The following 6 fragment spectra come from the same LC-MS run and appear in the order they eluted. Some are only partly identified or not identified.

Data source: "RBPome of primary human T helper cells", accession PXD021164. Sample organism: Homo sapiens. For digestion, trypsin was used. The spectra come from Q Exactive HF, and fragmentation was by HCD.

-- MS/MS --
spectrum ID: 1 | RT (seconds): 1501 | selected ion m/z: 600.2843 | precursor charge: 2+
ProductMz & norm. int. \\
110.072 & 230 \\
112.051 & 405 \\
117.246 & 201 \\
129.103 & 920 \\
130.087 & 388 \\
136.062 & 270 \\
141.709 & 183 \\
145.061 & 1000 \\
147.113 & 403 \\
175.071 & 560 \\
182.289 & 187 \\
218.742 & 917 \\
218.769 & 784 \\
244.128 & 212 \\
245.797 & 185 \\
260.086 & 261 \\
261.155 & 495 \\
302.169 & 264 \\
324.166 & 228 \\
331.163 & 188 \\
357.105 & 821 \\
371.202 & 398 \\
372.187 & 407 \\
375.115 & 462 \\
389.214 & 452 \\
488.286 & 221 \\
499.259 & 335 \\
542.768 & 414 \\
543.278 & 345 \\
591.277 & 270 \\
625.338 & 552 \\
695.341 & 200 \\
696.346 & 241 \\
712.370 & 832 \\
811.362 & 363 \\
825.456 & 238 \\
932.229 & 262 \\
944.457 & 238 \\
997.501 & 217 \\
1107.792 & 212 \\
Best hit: DSD[Carbamidomethyl]LSHVQNK
Est. probability: 0.70
Peak assignments:
147.11,y_1
261.16,y_2
389.21,y_3
488.29,y_4
625.34,y_5
712.37,y_6
825.46,y_7
997.50,y_8
499.26,y_8^2
542.77,y_9^2
375.12,b_3
811.36,b_7
129.10,y_1-18
130.09,y_1-17
244.13,y_2-17
371.20,y_3-18
372.19,y_3-17
695.34,y_6-17
357.11,b_3-18
175.07,a_2
591.28,parent-18^2
260.09,internal SD[Carbamidomethyl]
324.17,internal SHV
110.07,imm H

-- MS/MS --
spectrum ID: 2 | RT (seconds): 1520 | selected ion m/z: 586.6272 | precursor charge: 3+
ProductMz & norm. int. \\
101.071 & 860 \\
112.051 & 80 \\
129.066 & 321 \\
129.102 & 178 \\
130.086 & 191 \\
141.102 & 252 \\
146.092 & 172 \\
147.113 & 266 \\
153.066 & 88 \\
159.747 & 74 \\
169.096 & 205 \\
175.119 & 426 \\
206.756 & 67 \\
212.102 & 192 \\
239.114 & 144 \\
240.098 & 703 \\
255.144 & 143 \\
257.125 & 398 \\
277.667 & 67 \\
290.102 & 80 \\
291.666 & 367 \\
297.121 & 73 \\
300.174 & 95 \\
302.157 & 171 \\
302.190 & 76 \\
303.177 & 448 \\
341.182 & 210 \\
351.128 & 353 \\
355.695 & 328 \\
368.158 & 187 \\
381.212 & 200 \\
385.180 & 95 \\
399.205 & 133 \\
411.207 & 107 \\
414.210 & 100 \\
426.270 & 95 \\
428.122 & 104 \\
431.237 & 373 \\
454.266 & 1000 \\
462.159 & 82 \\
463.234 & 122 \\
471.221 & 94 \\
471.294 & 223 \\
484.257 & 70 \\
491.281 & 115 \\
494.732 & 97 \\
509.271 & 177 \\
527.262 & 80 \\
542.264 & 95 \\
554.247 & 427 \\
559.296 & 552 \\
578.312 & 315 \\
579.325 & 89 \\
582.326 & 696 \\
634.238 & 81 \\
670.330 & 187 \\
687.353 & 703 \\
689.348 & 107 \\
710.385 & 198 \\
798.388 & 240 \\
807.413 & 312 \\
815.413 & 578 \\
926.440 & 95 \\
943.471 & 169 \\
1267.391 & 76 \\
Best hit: [Carbamidomethyl]-MVSALQQQQQQQQR
Est. probability: 0.60
Peak assignments:
175.12,y_1
303.18,y_2
431.24,y_3
559.30,b_5
687.35,b_6
815.41,b_7
943.47,b_8
414.21,y_3-17
542.26,y_4-17
670.33,b_6-17
798.39,b_7-17
926.44,b_8-17
101.07,imm Q

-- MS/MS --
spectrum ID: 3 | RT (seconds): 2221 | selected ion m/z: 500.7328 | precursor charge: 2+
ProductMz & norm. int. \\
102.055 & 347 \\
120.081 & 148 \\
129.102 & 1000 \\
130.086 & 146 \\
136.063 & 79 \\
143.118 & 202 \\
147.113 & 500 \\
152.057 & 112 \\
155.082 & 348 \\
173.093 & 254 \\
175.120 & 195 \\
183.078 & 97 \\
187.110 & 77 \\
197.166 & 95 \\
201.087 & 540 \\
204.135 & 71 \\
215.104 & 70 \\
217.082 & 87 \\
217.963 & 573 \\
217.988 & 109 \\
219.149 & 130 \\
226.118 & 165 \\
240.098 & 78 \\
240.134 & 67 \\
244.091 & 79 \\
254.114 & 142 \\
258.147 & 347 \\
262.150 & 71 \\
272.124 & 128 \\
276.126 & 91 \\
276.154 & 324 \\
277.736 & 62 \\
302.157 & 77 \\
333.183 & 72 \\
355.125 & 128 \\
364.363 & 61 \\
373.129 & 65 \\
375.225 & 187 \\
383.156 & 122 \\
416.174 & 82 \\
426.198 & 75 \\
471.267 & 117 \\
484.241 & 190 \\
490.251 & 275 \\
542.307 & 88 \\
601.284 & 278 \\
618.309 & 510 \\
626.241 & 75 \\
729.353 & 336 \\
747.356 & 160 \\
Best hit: EAAE[Dehydrated]QDVEK
Est. probability: 0.90
Chemical formula: C41H65N11O18; Order not fixed by the main ion series: E1-A2
Peak assignments:
147.11,y_1
276.15,y_2
375.23,y_3
490.25,y_4
618.31,y_5
201.09,b_2
272.12,b_3
383.16,b_4
626.24,b_6
129.10,y_1-18
130.09,y_1-17
258.15,y_2-18
601.28,y_5-17
183.08,b_2-18
254.11,b_3-18
102.06,a_1
173.09,a_2
187.11,internal DV-28
215.10,internal DV
240.10,internal E[Dehydrated]Q
244.09,internal QD
355.13,internal E[Dehydrated]QD

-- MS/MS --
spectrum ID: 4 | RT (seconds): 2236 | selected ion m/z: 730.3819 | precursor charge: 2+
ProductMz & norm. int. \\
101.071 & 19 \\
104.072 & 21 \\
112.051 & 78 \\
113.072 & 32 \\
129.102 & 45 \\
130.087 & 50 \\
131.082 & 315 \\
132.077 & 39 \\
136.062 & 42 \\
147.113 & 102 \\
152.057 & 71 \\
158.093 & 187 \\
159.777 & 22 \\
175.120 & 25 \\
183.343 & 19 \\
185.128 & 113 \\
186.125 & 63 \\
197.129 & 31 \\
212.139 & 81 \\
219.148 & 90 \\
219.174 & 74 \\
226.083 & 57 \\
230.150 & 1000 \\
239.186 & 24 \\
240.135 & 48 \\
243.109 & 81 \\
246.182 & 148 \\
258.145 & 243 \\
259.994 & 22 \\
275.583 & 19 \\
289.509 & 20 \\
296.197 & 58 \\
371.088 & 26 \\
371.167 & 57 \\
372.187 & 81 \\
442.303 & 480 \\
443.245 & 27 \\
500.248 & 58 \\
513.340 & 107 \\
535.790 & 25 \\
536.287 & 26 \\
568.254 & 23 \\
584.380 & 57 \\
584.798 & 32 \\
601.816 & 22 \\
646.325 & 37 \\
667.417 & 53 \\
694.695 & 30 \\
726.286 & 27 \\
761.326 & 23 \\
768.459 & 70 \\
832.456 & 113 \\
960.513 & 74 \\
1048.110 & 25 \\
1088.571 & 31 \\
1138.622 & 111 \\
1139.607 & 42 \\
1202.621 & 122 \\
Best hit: [Carbamidomethyl]-TVNQQTM[Oxidation]AAPVVK
Est. probability: 0.70
Peak assignments:
147.11,y_1
246.18,y_2
442.30,y_4
513.34,y_5
584.38,y_6
832.46,y_8
960.51,y_9
1088.57,y_10
1202.62,y_11
601.82,y_11^2
258.15,b_2
372.19,b_3
500.25,b_4
129.10,y_1-18
130.09,y_1-17
667.42,y_7-64
768.46,y_8-64
535.79,y_10-18^2
536.29,y_10-17^2
1138.62,y_11-64
240.14,b_2-18
131.08,a_1
230.15,a_2
197.13,internal PV
243.11,internal NQ
296.20,internal PVV
371.17,internal NQQ
101.07,imm Q

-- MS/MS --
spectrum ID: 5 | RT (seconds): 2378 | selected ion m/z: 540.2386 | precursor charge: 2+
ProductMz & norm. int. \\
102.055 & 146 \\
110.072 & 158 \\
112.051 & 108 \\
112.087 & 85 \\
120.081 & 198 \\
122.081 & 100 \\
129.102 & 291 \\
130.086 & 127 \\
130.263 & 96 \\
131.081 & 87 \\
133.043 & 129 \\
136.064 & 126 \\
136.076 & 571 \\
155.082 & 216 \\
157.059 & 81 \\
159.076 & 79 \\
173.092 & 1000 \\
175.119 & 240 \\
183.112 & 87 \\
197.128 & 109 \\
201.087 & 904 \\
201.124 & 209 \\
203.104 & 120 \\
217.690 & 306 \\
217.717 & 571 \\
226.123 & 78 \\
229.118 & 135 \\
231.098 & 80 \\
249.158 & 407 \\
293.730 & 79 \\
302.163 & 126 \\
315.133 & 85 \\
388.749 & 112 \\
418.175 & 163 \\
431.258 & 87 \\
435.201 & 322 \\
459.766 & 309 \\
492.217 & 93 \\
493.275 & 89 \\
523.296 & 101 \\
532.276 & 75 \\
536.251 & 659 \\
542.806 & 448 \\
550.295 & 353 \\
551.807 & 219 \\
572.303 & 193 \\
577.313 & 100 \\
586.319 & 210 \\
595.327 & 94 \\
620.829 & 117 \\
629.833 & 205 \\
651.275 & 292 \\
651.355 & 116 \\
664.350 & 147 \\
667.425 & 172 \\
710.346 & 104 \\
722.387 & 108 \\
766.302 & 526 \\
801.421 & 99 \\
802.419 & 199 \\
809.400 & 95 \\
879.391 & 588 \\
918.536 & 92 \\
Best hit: AELDDTP[Oxidation]M[Oxidation]R
Est. probability: 0.90
Chemical formula: C42H70N12O19S; Order not fixed by the main ion series: A1-E2, P7-M8
Peak assignments:
175.12,y_1
435.20,y_3
536.25,y_4
651.28,y_5
766.30,y_6
879.39,y_7
201.09,b_2
418.18,y_3-17
173.09,a_2
102.06,imm E
112.09,imm R-17

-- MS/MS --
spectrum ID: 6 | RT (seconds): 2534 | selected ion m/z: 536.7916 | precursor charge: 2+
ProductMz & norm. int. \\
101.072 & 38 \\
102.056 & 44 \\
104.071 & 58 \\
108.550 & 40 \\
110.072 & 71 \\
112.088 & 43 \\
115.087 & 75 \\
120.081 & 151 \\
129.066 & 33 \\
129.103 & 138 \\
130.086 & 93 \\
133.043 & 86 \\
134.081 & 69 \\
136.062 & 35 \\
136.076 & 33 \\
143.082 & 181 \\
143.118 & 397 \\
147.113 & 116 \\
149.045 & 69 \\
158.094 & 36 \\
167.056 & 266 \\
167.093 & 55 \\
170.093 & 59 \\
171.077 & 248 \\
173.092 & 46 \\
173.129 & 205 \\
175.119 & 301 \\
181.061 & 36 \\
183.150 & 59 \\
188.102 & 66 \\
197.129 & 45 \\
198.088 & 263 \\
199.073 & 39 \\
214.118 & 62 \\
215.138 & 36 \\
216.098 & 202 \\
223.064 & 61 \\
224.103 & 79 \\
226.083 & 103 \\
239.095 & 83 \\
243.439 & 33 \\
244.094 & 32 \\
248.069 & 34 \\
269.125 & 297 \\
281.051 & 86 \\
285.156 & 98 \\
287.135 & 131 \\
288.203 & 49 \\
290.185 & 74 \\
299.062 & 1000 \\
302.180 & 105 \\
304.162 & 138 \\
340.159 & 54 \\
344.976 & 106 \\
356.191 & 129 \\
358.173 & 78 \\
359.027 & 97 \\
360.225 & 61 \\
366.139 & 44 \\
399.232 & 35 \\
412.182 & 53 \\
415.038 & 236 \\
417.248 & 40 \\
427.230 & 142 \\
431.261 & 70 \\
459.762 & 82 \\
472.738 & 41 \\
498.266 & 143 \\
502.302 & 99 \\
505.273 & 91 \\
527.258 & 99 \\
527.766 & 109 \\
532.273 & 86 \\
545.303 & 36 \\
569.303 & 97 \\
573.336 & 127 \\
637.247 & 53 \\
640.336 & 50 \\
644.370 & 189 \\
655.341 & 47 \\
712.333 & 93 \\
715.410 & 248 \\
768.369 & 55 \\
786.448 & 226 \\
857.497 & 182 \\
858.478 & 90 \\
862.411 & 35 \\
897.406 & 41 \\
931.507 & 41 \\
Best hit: [Carbamidomethyl]-GTAAAAAAAAAAK
Est. probability: 0.60
Peak assignments:
147.11,y_1
360.23,y_4
431.26,y_5
502.30,y_6
573.34,y_7
644.37,y_8
715.41,y_9
786.45,y_10
216.10,b_2
287.14,b_3
358.17,b_4
129.10,y_1-18
130.09,y_1-17
198.09,b_2-18
269.13,b_3-18
340.16,b_4-18
188.10,a_2
214.12,internal AAA
285.16,internal AAAA